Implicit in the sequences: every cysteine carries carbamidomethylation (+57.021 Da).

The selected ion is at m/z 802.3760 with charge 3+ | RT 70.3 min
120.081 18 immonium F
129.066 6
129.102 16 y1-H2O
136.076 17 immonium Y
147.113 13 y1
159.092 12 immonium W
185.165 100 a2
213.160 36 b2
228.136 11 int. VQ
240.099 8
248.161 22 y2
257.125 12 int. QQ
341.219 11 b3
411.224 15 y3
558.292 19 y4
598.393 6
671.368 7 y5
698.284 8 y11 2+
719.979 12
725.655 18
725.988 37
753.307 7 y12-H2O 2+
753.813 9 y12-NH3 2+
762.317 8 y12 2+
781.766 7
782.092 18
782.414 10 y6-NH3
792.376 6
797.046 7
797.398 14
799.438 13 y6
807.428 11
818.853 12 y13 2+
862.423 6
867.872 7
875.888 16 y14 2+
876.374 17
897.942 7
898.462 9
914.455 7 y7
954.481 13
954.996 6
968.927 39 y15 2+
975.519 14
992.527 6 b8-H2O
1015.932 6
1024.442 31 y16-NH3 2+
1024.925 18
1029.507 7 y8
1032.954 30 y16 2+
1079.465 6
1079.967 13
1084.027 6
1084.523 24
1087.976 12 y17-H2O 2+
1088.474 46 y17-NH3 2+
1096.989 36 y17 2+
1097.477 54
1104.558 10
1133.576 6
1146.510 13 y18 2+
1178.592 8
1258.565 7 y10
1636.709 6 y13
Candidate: LVQQWNLQDNDDDQLFYTK and a sodium ion in place of a proton (+21.982 Da), position not fixed by the fragments (0.90)
Protein: Procollagen-lysine,2-oxoglutarate 5-dioxygenase 2 (Plod2, Q9R0B9)
Organism: Mus musculus
Precursor neutral mass: 2404.106 Da

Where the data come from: The sample was sourced from Mus musculus. Sample details: material: primary myoblasts; genotype: floxed control (Tnf flox); time: 2 days differentiation; extract: cytoplasmic protein fraction. The peptides come from proteins digested with trypsin. Tandem mass spectra were obtained on Orbitrap Exploris 480 by means of HCD fragmentation.